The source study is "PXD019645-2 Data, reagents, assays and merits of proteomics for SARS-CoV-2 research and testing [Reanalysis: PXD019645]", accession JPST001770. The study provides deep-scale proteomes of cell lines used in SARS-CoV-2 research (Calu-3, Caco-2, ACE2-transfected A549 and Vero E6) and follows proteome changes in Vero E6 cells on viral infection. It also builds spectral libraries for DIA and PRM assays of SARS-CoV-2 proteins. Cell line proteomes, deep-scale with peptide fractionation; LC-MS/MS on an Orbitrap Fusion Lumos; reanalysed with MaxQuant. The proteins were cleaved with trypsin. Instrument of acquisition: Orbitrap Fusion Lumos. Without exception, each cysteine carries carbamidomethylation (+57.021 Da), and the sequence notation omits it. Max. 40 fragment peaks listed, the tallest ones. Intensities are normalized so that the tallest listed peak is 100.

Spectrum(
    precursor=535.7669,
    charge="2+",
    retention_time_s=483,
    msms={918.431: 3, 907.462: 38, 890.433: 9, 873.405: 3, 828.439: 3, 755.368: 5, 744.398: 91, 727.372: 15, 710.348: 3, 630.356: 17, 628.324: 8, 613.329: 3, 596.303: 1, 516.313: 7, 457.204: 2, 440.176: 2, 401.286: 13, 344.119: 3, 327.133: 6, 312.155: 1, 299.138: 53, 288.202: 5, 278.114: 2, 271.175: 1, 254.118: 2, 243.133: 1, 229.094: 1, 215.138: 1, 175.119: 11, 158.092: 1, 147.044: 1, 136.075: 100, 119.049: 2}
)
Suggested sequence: YYNNDLLR
How sure: 0.99
Mods: none
Theoretical neutral mass: 1069.5193 Da
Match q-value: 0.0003
Measured neutral mass: 1069.519 Da
Residues the ladder does not order: none
What each peak is: [(136.075, "immonium Y"), (158.092, "y1-NH3"), (175.119, "y1"), (229.094, "int(NN)"), (271.175, "y2-NH3"), (278.114, "int(YN)"), (288.202, "y2"), (299.138, "a2"), (327.133, "b2"), (344.119, "int(NND)"), (401.286, "y3"), (457.204, "int(NNDL)"), (516.313, "y4"), (613.329, "y5-NH3"), (630.356, "y5"), (727.372, "y6-NH3"), (744.398, "y6"), (890.433, "y7-NH3"), (907.462, "y7")]